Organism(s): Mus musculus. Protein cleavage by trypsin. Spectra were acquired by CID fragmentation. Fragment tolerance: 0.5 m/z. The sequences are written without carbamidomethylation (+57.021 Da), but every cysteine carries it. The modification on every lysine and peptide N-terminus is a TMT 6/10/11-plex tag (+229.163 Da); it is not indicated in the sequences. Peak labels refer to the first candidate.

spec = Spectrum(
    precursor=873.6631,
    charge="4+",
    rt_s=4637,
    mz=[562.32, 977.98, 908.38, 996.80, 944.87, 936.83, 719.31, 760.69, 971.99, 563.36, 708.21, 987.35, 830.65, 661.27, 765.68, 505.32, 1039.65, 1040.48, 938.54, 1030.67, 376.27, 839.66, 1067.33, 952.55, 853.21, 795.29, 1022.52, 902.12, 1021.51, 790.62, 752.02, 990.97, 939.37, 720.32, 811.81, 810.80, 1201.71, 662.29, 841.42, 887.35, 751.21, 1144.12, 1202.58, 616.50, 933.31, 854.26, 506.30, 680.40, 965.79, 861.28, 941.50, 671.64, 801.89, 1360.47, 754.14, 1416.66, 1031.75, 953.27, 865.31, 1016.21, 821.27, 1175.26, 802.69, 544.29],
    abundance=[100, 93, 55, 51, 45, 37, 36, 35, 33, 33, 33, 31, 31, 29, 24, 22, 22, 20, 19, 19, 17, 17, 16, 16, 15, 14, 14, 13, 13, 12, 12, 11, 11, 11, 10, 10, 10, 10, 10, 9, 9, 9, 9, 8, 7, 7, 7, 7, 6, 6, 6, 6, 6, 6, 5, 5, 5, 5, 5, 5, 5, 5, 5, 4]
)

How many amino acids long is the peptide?
Residues: 28.

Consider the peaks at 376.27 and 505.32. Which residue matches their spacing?
A difference of 129.05 is observed; it matches glutamate (E), residue mass 129.04.

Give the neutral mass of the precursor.
The m/z less the proton mass (1.00728), all multiplied by 4, is 3490.623 Da.

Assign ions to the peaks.
ion	m/z
y1	376.27
y2	505.32
y3	562.32
y4	661.27
y15(2+)	908.38
y16(2+)	936.83
y18(2+)	1067.33
b4	719.31
b6	887.35
b10(2+)	680.40
b12(2+)	810.80
b15(2+)	952.55
b17(2+)	1039.65
b20(2+)	1201.71
y3-18	544.29
y17-18(2+)	977.98
b17-18(2+)	1030.67
y2 M+1	506.30
y3 M+1	563.36
y4 M+1	662.29
b4 M+1	720.32

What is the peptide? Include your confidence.
SCELPAEQSQCTGPESSPQVNDAEVGEK
Conf.: 0.99
Also possible: none

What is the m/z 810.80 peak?
The peak at m/z 810.80 comes from b12(2+), that is, the first 12 residues (SCELPAEQSQCT), charge 2+.

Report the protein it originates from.
Rab proteins geranylgeranyltransferase component A (Chm, A2AD03), residues 165 to 192.

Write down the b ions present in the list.
b4, b6, b10, b12, b15, b17 and b20.